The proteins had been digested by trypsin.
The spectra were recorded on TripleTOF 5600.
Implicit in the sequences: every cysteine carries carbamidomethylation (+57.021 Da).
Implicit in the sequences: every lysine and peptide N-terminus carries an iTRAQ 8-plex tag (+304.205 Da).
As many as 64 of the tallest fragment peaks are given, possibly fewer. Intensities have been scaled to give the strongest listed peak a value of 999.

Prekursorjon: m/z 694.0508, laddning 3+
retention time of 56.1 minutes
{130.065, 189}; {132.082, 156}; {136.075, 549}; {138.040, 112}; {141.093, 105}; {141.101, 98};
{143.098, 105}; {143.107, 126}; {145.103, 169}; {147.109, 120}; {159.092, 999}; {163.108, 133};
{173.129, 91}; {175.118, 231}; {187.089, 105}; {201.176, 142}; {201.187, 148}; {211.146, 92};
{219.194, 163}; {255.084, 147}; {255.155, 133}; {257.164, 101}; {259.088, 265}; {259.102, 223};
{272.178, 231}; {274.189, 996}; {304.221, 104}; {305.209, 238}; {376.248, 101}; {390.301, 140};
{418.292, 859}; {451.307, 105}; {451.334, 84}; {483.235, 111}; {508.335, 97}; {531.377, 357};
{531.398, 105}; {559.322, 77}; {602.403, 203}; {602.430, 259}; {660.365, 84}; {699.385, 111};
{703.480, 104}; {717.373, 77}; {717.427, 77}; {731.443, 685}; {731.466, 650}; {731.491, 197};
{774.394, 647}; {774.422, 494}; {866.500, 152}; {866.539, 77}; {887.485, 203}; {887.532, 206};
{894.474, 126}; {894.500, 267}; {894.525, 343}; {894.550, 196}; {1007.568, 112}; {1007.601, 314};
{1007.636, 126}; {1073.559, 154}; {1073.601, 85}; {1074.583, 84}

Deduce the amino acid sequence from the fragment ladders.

Precursor (3+) at m/z 694.0508: neutral mass 2079.131 Da.

y-ion series, C-terminus onward, starting at 19.018 (water plus a proton):
y1 175.118: +156.100 = R
y2 274.189: +99.071 = V
y? 559.322: +285.133 = a mass that would fit E + R, or V + W
y? 660.365: +101.043 = T
y? 774.422: +114.057 = possibly N, or G + G
From the final y ion to the full peptide (MH+): 1305.72 = a stretch that the mass alone does not identify

Starting from a proton (1.007), the b series reads from the N-terminus:
b1 418.292: +417.285 = L/I with the terminal +304.21
b2 531.377: +113.085 = L/I
b3 602.430: +71.053 = A
b4 731.466: +129.036 = E
b5 894.525: +163.059 = Y
b6 1007.601: +113.076 = L/I

Joining the ladders at b 1007.601 and y 774.422: 299.12 = a stretch that the mass alone does not identify

So far the sequence reads LLAEYL{299.12}{114.057}T{285.133}VR, with masses in place of the unread parts. I and L are not distinguished.

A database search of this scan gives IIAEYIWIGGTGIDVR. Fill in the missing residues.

299.12: WI, 299.163 by calculation
114.057: GG, 114.043 by calculation
285.133: GID, 285.132 by calculation
Whole peptide: calculated 2079.167 Da, measured 2079.131.

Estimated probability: 0.99
Assignments: [(136.075, "imm. Y"), (159.092, "imm. W"), (175.118, "y1"), (257.164, "y2-NH3"), (274.189, "y2"), (305.209, "cleaved tag"), (390.301, "a1"), (418.292, "b1"), (531.377, "b2"), (559.322, "y5"), (602.430, "b3"), (660.365, "y6"), (699.385, "y7-H2O"), (731.466, "b4"), (774.422, "y8"), (887.485, "y9"), (894.525, "b5"), (1007.601, "b6"), (1073.559, "y10")]